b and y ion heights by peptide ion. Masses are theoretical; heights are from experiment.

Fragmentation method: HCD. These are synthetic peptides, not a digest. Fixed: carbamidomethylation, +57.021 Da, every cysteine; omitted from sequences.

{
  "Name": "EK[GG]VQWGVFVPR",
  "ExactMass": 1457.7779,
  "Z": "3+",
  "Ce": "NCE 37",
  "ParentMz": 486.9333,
  "mz_array": [518.309, 272.172, 674.398, 617.377, 371.240, 175.119, 372.188, 860.478, 471.256, 842.416, 599.315, 941.484],
  "intensity_array": [100, 39, 36, 25, 17, 16, 8, 7, 6, 5, 4, 2],
  "ion": ["y(4)", "y(2)", "y(6)", "y(5)", "y(3)", "y(1)", "b(2)", "y(7)", "b(3)", "b(6)", "b(4)", "b(7)"]
}

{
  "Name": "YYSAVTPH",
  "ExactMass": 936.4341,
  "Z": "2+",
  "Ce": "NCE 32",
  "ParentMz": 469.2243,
  "mz_array": [253.130, 156.077, 611.315, 354.177, 327.134, 453.246, 524.283, 774.378],
  "intensity_array": [100, 30, 27, 13, 10, 7, 6, 4],
  "ion": ["y(2)", "y(1)", "y(6)", "y(3)", "b(2)", "y(4)", "y(5)", "y(7)"]
}

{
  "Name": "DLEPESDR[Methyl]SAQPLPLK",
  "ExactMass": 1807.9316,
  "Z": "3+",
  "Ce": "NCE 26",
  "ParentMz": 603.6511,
  "mz_array": [726.396, 790.918, 229.118, 358.161, 357.250, 567.386, 613.349, 677.870, 512.319],
  "intensity_array": [100, 25, 20, 7, 4, 4, 4, 3, 1],
  "ion": ["y(13)(2+)", "y(14)(2+)", "b(2)", "b(3)", "y(3)", "y(5)", "y(11)(2+)", "y(12)(2+)", "y(9)(2+)"]
}

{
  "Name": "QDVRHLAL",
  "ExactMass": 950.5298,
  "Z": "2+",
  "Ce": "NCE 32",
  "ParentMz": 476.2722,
  "mz_array": [636.321, 318.664, 375.206, 708.452, 203.139, 410.725, 132.102, 823.478, 499.262, 749.405, 244.093, 354.729, 609.383, 820.442, 453.282, 412.243],
  "intensity_array": [100, 33, 33, 30, 29, 28, 23, 23, 20, 13, 8, 8, 8, 6, 3, 2],
  "ion": ["b(5)", "b(5)(2+)", "b(6)(2+)", "y(6)", "y(2)", "b(7)(2+)", "y(1)", "y(7)", "b(4)", "b(6)", "b(2)", "y(6)(2+)", "y(5)", "b(7)", "y(4)", "y(7)(2+)"]
}

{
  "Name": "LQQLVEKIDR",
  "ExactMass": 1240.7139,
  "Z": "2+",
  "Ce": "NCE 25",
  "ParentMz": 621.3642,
  "mz_array": [1000.579, 242.150, 500.793, 759.436, 175.119, 370.208, 564.822, 660.367, 872.520, 531.325],
  "intensity_array": [100, 60, 60, 60, 40, 40, 40, 40, 40, 20],
  "ion": ["y(8)", "b(2)", "y(8)(2+)", "y(6)", "y(1)", "b(3)", "y(9)(2+)", "y(5)", "y(7)", "y(4)"]
}

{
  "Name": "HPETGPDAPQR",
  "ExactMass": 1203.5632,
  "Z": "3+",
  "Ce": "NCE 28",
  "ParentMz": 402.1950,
  "mz_array": [400.230, 522.231, 200.619, 471.267, 734.310, 586.294, 235.119, 303.178, 175.119, 342.177, 465.209, 805.348, 364.162, 236.137, 310.145, 683.347, 367.659],
  "intensity_array": [100, 55, 36, 30, 30, 28, 19, 17, 12, 12, 5, 5, 4, 3, 3, 3, 2],
  "ion": ["y(3)", "b(5)", "y(3)(2+)", "y(4)", "b(7)", "y(5)", "b(2)", "y(2)", "y(1)", "y(6)(2+)", "b(4)", "b(8)", "b(3)", "y(4)(2+)", "b(6)(2+)", "y(6)", "b(7)(2+)"]
}